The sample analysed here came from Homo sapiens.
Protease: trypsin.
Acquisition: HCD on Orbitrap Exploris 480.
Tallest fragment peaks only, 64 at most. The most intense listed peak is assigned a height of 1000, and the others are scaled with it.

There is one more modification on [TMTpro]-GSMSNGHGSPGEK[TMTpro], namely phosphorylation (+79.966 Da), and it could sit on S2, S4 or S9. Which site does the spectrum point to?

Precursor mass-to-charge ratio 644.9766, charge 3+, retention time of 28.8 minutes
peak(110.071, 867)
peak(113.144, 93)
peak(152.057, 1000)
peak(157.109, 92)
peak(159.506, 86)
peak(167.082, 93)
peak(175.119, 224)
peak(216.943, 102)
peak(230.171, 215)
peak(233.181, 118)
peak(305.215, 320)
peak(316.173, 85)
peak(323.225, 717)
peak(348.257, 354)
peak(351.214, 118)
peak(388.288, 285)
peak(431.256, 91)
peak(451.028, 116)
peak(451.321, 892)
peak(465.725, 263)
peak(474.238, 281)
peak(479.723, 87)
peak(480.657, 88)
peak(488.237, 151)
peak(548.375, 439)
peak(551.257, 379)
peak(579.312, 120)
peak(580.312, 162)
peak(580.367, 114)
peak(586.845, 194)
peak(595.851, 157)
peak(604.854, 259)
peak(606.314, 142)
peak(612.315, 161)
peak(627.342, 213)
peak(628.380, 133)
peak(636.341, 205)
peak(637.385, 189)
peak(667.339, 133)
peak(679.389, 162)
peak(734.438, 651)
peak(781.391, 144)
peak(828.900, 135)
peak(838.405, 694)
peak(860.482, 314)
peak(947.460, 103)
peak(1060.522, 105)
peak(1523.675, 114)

S9 accounts for b7++ at 488.237, b5 at 781.391 and b6 at 838.405, which S4 cannot do. It is S9, and not S2, that fits b7++ at 488.237, b3 at 580.312 and b6 at 838.405. The position is S9, as in [TMTpro]-GSMSNGHGS[Phospho]PGEK[TMTpro].

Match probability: 0.99
Fragment annotation:
- 451.321: y1 +K[TMTpro]
- 580.367: y2 +E
- 637.385: y3 +G
- 734.438: y4 +P
- 479.723: y6++ +GS[Phospho]
- 580.312: b3 +[TMTpro]-GSM
- 667.339: b4 +S
- 781.391: b5 +N
- 838.405: b6 +G
- 488.237: b7++ +H
- 860.482: y6-H3PO4
- 431.256: b2-H2O
- 551.257: b9-H3PO4++
- 612.315: precursor-H3PO4+++
- 110.071: H immonium
- 305.215: whole tag